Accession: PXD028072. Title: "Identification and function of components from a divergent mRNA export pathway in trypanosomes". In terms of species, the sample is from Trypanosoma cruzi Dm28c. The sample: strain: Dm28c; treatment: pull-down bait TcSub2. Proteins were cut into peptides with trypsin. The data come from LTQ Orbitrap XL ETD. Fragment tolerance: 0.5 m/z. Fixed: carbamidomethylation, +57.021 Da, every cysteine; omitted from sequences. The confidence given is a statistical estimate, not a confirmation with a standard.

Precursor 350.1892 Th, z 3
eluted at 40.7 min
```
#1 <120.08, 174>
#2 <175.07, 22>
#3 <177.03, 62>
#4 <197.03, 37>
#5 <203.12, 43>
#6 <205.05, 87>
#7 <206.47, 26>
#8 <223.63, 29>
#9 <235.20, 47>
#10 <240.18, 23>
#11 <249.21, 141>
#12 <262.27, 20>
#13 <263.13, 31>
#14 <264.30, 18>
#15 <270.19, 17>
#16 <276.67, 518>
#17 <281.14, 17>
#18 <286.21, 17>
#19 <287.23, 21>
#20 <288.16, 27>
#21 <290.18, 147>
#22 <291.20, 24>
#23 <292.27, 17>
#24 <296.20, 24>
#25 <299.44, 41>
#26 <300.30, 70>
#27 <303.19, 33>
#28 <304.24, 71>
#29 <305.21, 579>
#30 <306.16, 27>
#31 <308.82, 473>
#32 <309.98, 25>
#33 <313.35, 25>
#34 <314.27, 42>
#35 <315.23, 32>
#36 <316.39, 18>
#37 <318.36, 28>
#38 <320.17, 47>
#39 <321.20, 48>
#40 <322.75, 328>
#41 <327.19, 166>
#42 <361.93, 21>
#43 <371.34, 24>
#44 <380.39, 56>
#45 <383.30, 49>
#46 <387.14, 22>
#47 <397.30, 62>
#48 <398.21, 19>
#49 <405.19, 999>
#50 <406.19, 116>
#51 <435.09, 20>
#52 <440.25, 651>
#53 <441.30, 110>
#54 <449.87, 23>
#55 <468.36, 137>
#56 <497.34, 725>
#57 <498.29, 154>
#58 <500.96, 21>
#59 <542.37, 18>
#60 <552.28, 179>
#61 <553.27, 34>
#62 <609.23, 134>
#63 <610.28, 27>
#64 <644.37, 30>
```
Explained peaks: 120.08 -> imm F | 175.07 -> y1 | 249.21 -> b5²⁺ | 270.19 -> b2 | 276.67 -> y4²⁺ | 290.18 -> y2 | 305.21 -> y5²⁺ | 322.75 -> b6²⁺ | 327.19 -> b3 | 387.14 -> y3-H2O | 405.19 -> y3 | 406.19 -> y3 13C | 440.25 -> b4 | 441.30 -> b4 13C | 497.34 -> b5 | 498.29 -> b5 13C | 552.28 -> y4 | 553.27 -> y4 13C | 609.23 -> y5 | 610.28 -> y5 13C | 644.37 -> b6
Match: RLGIGFDDR
Certainty: 0.50
Could also be: RLGLGFDDR (0.50)